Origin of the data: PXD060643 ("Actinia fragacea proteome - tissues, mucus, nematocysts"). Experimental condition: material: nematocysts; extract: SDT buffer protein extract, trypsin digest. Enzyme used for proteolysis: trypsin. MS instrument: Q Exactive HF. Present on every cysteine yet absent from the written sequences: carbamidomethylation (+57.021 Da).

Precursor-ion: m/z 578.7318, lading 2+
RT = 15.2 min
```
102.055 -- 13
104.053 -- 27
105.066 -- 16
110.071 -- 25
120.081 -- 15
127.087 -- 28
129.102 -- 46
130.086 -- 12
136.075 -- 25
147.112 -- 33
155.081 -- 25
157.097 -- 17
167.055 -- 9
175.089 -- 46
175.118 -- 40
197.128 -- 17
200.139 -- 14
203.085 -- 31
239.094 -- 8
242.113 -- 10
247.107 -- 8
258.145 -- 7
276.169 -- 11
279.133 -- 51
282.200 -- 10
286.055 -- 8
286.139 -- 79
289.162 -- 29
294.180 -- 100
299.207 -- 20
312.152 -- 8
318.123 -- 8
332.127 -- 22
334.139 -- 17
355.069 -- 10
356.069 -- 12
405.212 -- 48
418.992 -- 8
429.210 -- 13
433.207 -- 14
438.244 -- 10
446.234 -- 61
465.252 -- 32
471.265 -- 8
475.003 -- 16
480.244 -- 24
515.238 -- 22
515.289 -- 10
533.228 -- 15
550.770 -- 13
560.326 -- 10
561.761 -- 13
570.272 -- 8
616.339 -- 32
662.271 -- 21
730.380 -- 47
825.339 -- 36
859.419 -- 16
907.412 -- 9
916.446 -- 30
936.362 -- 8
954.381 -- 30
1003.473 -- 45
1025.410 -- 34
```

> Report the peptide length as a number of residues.
Length: 9 residues.

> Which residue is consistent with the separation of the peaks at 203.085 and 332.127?
A residue mass of 129.043, that of glutamate (E), matches the observed gap of 129.042.

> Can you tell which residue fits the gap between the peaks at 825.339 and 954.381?
The spacing comes out at 129.042. That corresponds to glutamate (E), residue mass 129.043.

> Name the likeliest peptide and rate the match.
{"MAEYEEDNR": 0.99}

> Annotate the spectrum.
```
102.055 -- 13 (imm E)
104.053 -- 27 (imm M)
105.066 -- 16 (?)
110.071 -- 25 (?)
120.081 -- 15 (?)
127.087 -- 28 (?)
129.102 -- 46 (?)
130.086 -- 12 (?)
136.075 -- 25 (imm Y)
147.112 -- 33 (?)
155.081 -- 25 (?)
157.097 -- 17 (?)
167.055 -- 9 (?)
175.089 -- 46 (a2)
175.118 -- 40 (y1)
197.128 -- 17 (?)
200.139 -- 14 (?)
203.085 -- 31 (b2)
239.094 -- 8 (?)
242.113 -- 10 (?)
247.107 -- 8 (?)
258.145 -- 7 (?)
276.169 -- 11 (?)
279.133 -- 51 (?)
282.200 -- 10 (?)
286.055 -- 8 (?)
286.139 -- 79 (?)
289.162 -- 29 (y2)
294.180 -- 100 (?)
299.207 -- 20 (?)
312.152 -- 8 (?)
318.123 -- 8 (?)
332.127 -- 22 (b3)
334.139 -- 17 (?)
355.069 -- 10 (?)
356.069 -- 12 (?)
405.212 -- 48 (?)
418.992 -- 8 (?)
429.210 -- 13 (?)
433.207 -- 14 (?)
438.244 -- 10 (?)
446.234 -- 61 (?)
465.252 -- 32 (?)
471.265 -- 8 (?)
475.003 -- 16 (?)
480.244 -- 24 (?)
515.238 -- 22 (?)
515.289 -- 10 (?)
533.228 -- 15 (y4)
550.770 -- 13 (?)
560.326 -- 10 (?)
561.761 -- 13 (?)
570.272 -- 8 (?)
616.339 -- 32 (?)
662.271 -- 21 (y5)
730.380 -- 47 (?)
825.339 -- 36 (y6)
859.419 -- 16 (?)
907.412 -- 9 (?)
916.446 -- 30 (?)
936.362 -- 8 (y7-H2O)
954.381 -- 30 (y7)
1003.473 -- 45 (?)
1025.410 -- 34 (y8)
```

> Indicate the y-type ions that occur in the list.
y1, y2, y4, y5, y6, y7 and y8.

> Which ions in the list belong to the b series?
b2 and b3.

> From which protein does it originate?
Rootletin-like isoform X1 (LOC116290534, A0A6P8HCS5, Actinia tenebrosa), residues 1398 to 1406.